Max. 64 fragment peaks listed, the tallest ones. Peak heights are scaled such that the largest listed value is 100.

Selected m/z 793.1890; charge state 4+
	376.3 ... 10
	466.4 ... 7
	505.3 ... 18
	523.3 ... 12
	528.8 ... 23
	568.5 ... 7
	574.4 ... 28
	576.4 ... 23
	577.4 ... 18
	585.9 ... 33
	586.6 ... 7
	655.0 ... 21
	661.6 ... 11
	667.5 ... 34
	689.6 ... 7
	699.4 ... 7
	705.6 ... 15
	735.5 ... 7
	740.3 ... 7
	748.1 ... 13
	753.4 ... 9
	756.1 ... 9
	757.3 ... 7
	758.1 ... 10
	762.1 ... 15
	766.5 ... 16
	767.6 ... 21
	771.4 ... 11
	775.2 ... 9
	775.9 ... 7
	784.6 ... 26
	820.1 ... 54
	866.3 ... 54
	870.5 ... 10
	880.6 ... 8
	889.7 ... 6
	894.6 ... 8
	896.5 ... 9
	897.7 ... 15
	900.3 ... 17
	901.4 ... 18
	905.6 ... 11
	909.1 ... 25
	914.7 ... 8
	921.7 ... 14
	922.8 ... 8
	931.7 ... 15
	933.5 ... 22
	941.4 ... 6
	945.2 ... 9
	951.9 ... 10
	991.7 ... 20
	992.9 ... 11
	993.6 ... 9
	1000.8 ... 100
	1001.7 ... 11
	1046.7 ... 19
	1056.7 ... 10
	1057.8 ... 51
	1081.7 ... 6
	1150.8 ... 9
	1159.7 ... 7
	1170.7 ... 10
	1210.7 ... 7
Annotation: 376.3 y1 +K[+229.1629] | 574.4 y3 +PT | 466.4 y4++ +K[+229.1629] | 655.0 y7++ +FTE | 748.1 y8++ +W | 820.1 y10++ +GS | 901.4 y11++ +Y | 951.9 y12++ +T | 1000.8 y13++ +P | 667.5 y13+++ | 1057.8 y14++ +N | 705.6 y14+++ | 1150.8 y15++ +W | 767.6 y15+++ | 900.3 y19+++ | 870.5 b6 | 1056.7 b7 +W | 528.8 b7++ | 1170.7 b8 +N | 585.9 b8++ | 766.5 b11++ +PTY | 866.3 b18+++ | 914.7 y4-NH3 | 740.3 b5-NH3 | 1046.7 b16-H2O++ | 931.7 y4 or b14++
Possible identities:
- NK[+229.1629]PTSLWNPTYGSWFTEK[+229.1629]PTK[+229.1629] (99%)
Mods: a TMT 6/10/11-plex tag on K2, a TMT 6/10/11-plex tag on K18 and a TMT 6/10/11-plex tag on K21
Molecular formula: C140[13C]12H228N31[15N]3O39
Share of listed intensity explained: 59%
Source protein: ALK tyrosine kinase receptor (ALK, Q9UM73)
Residues the ladder does not order: N1-K2, P3-L6, G12-S13, F15-E17, P19-T20

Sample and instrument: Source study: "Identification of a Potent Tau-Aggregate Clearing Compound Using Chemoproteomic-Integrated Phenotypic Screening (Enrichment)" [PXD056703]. Source organism: Homo sapiens. Recorded for this sample: strain: SH-SY5Y; material: cell lysate; extract: streptavidin enrichment of probe-labelled proteins. Digested with trypsin. Run on Orbitrap Fusion Lumos, fragmented with CID. The fragment scans are low resolution (about ±0.5 m/z).